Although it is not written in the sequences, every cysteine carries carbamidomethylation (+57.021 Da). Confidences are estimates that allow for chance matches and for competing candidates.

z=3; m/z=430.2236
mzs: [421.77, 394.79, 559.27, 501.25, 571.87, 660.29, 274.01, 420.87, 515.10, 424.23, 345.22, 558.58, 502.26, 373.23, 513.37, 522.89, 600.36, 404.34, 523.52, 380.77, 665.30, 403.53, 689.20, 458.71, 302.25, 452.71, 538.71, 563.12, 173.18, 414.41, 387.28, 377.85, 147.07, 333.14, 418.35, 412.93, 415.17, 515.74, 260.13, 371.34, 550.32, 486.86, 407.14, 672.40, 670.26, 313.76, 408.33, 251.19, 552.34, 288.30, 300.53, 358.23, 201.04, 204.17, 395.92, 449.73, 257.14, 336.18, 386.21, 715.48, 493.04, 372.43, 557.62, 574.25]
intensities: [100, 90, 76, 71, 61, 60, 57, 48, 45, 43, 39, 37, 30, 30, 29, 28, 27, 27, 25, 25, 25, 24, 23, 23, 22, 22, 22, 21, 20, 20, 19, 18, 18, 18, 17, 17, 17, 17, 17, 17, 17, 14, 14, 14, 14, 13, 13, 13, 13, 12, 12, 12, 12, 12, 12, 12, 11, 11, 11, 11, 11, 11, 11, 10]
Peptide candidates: {"SHDFSDVQLLK": 0.99}
Mods: none
Intensity explained: 34%
Precursor neutral mass: 1287.649 Da
Order taken from the database: S1-S5
Peak identities: y1 at 147.07, y2 at 260.13, b6^2+ at 345.22, y6^2+ at 358.23, y3 at 373.23, b7^2+ at 394.79, parent-H2O^3+ at 424.23, b8^2+ at 458.71, y4 at 501.25, y4 13C at 502.26, b9^2+ at 515.10, b10^2+ at 571.87, b5 at 574.25, y5 at 600.36, b6 at 689.20, y6 at 715.48

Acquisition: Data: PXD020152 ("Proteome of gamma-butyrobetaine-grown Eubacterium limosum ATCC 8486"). The sample was obtained from Eubacterium limosum. Proteome of Eubacterium limosum grown on gamma-butyrobetaine to identify enzymes for its demethylation. Four biological replicate cultures were analyzed; comparison to lactate-grown cells comes from earlier datasets. The sample: strain: ATCC 8486; genome: CP019962.1; material: cells; treatment: gamma-butyrobetaine as growth substrate; dose: 50 mM; medium: defined anaerobic low salt medium. The proteins were cleaved with trypsin. The instrument in this experiment was Orbitrap Fusion. Fragments were measured at unit resolution, so match them within 0.5 m/z.